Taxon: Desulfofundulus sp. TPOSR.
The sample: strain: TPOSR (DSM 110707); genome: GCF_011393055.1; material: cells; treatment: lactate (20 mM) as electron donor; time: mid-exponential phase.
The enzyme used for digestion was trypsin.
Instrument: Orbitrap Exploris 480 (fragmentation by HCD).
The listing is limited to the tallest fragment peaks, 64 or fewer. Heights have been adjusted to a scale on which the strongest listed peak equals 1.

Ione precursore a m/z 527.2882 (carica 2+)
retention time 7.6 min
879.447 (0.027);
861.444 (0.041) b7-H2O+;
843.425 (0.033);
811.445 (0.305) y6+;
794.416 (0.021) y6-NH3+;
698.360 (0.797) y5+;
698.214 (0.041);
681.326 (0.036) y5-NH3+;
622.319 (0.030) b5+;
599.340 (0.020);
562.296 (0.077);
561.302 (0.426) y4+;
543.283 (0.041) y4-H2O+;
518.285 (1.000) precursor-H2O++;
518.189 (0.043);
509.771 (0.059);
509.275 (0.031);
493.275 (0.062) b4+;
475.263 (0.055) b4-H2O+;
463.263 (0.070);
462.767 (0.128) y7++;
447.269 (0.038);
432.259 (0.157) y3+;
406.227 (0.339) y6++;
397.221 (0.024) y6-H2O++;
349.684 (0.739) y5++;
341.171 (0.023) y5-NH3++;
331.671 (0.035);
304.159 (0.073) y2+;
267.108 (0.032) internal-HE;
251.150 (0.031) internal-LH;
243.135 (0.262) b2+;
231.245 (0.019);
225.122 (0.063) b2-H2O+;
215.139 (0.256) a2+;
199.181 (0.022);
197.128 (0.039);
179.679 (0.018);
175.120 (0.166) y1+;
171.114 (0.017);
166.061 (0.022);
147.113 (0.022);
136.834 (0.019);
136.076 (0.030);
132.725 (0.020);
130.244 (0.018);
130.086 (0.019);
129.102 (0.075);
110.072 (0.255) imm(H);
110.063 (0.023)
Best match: ELLHEKER
Certainty: very strong
Could also be: n/a
Modifications: none; Formula: C45H76N14O15; Error: +0.4 ppm; Bonds covered: 7 of 7; Precursor neutral mass: 1052.562 Da; Cleavage: one end was not made by the enzyme; Residues the ladder does not order: none